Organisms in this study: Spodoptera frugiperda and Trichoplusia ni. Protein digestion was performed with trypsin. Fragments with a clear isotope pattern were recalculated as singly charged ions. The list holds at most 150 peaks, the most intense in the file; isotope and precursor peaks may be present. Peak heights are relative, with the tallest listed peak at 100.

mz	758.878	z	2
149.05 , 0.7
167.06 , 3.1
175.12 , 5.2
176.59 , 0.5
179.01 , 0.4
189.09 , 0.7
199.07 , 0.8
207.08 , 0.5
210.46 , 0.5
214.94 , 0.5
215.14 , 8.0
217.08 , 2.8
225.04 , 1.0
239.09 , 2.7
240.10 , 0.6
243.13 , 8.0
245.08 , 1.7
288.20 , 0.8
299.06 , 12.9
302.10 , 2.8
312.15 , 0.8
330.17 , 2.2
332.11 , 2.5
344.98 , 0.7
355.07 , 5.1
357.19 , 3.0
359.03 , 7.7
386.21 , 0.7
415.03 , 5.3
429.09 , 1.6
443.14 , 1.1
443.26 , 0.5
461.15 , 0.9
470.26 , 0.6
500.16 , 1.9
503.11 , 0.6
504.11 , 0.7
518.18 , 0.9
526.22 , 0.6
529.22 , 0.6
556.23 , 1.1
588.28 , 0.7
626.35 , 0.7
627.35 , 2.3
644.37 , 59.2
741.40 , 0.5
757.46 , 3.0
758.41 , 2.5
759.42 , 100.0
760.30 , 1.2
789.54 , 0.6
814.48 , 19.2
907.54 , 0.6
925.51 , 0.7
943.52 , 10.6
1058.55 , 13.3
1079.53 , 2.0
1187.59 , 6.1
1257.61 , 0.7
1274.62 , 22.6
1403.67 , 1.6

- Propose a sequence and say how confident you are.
  LESEDEGIPSTAIR
Est. probability: 99%

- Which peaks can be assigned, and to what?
  175.12 → y1
189.09 → ST internal
199.07 → ES-18 internal
215.14 → a2
217.08 → ES internal
243.13 → b2
245.08 → ED internal
288.20 → y2
302.10 → DEG internal
312.15 → b3-18
330.17 → b3
332.11 → SED internal
461.15 → ESED internal
470.26 → PSTAI internal
556.23 → b5-18
627.35 → y6-17
644.37 → y6
814.48 → y8
925.51 → y9-18
943.52 → y9
1058.55 → y10
1187.59 → y11
1257.61 → y12-17
1274.62 → y12
1403.67 → y13

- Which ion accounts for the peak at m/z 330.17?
  It is b3 at m/z 330.17: the first 3 residues (LES), charge 1+.

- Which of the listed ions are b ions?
  b2 and b3.

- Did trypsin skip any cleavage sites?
  Count: 0.